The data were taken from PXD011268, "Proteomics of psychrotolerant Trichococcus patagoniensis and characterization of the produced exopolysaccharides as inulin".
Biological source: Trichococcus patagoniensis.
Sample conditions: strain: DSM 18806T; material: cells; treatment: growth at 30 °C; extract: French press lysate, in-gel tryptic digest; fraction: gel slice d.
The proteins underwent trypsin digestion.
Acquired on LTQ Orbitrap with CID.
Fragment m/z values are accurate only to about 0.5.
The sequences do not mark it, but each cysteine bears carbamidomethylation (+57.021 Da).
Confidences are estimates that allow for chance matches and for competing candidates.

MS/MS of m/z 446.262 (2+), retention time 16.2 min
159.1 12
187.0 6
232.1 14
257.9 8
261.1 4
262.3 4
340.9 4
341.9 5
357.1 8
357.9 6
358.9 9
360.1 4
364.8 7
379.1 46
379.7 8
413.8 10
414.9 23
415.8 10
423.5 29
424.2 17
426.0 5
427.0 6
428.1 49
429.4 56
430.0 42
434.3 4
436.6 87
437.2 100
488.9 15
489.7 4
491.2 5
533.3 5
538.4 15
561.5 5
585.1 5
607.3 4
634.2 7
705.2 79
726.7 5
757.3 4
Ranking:
1. SVATSSLVK (high, 90%)
Molecular formula: C38H70N10O14; Calculated mass: 890.5073 Da; Neutral mass: 890.509 Da
Fragment ions:
159.1  a2
187.0  b2
257.9  b3
358.9  b4 or y3
437.2  prec-H2O++
634.2  y6
705.2  y7